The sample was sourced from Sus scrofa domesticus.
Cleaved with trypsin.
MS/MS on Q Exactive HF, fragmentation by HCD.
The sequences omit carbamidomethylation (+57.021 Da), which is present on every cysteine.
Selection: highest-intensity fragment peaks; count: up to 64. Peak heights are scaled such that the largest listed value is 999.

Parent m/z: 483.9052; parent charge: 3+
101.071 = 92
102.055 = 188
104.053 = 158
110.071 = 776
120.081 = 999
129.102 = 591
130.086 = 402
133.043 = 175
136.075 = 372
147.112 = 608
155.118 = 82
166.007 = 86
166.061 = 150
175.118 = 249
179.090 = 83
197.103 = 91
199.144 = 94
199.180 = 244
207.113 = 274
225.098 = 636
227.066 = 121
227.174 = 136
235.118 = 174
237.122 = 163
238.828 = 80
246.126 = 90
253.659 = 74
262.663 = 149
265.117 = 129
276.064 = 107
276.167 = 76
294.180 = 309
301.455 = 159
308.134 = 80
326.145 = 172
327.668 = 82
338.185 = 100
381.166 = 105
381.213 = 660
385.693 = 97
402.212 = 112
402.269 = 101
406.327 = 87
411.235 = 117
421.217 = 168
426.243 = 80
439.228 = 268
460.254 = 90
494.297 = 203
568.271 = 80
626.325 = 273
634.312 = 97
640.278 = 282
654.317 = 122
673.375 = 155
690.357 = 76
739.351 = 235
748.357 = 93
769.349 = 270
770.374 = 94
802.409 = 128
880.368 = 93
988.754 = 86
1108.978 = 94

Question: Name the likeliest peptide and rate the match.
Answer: ISHTLEDCISFK
Match probability: 0.99

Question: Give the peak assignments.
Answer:
147.112	y_1
294.180	y_2
381.213	y_3
494.297	y_4
654.317	y_5
327.668	y_5(2+)
769.349	y_6
338.185	b_3
439.228	b_4
129.102	y_1-18
130.086	y_1-17
276.167	y_2-18
421.217	b_4-18
411.235	a_4
308.134	internal SHT-18
326.145	internal SHT
102.055	E immonium
110.071	H immonium
120.081	F immonium
133.043	C(cam) immonium

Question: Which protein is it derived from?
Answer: Complement C3 (C3, P01025), residues 1449 to 1460; it is shared, with other genes numbering 2.

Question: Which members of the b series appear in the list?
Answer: b3 and b4.